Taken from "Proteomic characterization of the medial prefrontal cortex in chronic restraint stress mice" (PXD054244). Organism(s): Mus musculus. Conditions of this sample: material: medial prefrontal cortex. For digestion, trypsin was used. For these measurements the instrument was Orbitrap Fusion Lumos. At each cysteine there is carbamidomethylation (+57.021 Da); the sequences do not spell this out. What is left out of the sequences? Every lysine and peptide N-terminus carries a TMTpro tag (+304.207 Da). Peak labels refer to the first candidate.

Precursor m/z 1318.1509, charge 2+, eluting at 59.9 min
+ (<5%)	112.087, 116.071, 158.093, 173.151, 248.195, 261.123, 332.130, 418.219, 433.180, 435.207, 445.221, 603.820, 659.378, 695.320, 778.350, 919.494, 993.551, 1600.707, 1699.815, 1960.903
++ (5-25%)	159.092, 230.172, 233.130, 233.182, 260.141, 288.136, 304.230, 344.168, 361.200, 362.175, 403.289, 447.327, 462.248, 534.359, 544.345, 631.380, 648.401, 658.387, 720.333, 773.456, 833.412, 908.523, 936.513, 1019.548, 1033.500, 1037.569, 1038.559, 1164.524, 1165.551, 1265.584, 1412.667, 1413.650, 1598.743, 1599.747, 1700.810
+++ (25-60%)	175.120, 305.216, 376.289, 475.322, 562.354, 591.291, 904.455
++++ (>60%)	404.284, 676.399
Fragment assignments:
175.12 y1 +R
361.20 y2 +W
462.25 y3 +T
591.29 y4 +E
720.33 y5 +E
833.41 y6 +L
904.46 y7 +A
1033.50 y8 +E
1265.58 y10 +TM
1412.67 y11 +F
1598.74 y12 +W
404.28 b1 +V
475.32 b2 +A
562.35 b3 +S
676.40 b4 +N
773.46 b5 +P
936.51 b6 +Y
1037.57 b7 +T
158.09 y1-NH3
445.22 y3-NH3
544.35 b3-H2O
658.39 b4-H2O
919.49 b6-NH3
1019.55 b7-H2O
376.29 a1
447.33 a2
534.36 a3
648.40 a4
908.52 a6
233.13 internal-PY-CO
260.14 internal-TW-CO
261.12 internal-PY
288.14 internal-TW
332.13 internal-MEA
362.18 internal-PYT
433.18 internal-TMEA
435.21 internal-TWF
695.32 internal-PYTWF
112.09 imm. R-NH3
159.09 imm. W
305.22 cleaved tag
Interpretation: VASNPYTWFTMEALEETWR
Chance of being right: 99%
Chemical formula: C115[13C]7H176N26[15N]2O35S
Monoisotopic mass: 2634.2749 Da
Error: +4.7 ppm
From protein: Spectrin alpha chain, non-erythrocytic 1 (Sptan1, P16546)
Location: 2162-2180